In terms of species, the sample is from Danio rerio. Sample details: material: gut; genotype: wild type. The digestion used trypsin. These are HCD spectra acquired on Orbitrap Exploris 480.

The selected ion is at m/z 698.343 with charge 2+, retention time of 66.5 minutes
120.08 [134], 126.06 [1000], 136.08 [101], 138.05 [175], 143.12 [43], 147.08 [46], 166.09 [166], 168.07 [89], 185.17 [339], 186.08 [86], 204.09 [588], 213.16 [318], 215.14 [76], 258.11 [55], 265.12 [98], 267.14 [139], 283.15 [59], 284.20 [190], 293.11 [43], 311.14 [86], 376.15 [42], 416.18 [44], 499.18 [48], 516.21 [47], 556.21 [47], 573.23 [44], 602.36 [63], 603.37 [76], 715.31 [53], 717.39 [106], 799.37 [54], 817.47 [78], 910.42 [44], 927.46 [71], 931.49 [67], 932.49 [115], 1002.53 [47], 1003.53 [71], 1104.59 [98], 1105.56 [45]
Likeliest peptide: EYTADVDGVGTLR
Probability correct: 90%
Mods: none | Formula: C59H94N16O23 | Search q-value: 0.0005 | Taxon: Danio rerio | Termini: one end was not made by the enzyme | Residues the ladder does not order: E1-Y2, D5-V6, G8-R13
Labelled peaks: 136.08 [immonium Y], 265.12 [a2], 293.11 [b2], 376.15 [b3-18], 602.36 [y6], 717.39 [y7], 931.49 [y9], 1002.53 [y10]